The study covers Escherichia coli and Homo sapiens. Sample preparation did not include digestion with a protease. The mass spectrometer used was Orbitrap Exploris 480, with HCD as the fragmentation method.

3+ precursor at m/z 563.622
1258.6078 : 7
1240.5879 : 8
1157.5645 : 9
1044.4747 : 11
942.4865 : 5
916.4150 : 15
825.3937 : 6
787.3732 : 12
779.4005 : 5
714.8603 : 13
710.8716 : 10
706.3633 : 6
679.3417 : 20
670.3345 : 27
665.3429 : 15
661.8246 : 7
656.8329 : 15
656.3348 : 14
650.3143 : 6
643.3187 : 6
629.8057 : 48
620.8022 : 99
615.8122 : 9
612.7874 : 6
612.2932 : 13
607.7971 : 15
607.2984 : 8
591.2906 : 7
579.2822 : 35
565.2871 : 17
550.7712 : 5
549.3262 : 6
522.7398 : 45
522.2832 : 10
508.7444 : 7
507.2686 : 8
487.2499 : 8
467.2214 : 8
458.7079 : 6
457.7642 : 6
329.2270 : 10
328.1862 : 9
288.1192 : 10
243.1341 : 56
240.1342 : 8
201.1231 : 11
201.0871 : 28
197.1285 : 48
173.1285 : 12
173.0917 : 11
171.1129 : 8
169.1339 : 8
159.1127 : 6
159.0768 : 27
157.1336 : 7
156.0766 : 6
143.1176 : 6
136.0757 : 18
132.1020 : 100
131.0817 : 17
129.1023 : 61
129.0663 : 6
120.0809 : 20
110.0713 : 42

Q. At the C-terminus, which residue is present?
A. Leucine or isoleucine [L/I].

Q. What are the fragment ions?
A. 132.10 (y1); 159.08 (b2); 288.12 (b3); 487.25 (b5); 650.31 (b6); 787.37 (b7); 916.42 (b8); 458.71 (b8^2); 1044.47 (b9); 522.74 (b9^2); 1157.56 (b10); 579.28 (b10^2); 1258.61 (b11); 629.81 (b11^2); 679.34 (b12^2); 714.86 (b13^2); 243.13 (y2-H2O); 1240.59 (b11-H2O); 620.80 (b11-H2O^2); 670.33 (b12-H2O^2); 131.08 (a2); 143.12 (int(VA-CO)); 171.11 (int(VA)); 173.09 (int(AE-CO)); 173.13 (int(TV-CO)); 201.09 (int(AE)); 201.12 (int(TV)); 110.07 (imm. H); 136.08 (imm. Y)

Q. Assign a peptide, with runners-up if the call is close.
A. SAEKAYHEQLTVAEI
Estimated confidence: 0.99
Close rivals: none close

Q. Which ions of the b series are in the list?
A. b2, b3, b5, b6, b7, b8, b9, b10, b11, b12 and b13.

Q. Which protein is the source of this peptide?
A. Tubulin alpha-1C chain (TUBA1C, Q9BQE3, Homo sapiens), residues 277 to 291.

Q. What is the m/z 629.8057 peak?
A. The signal at m/z 629.8057 is annotated b11^2: the first 11 residues (SAEKAYHEQLT), charge 2+.

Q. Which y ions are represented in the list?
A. y1.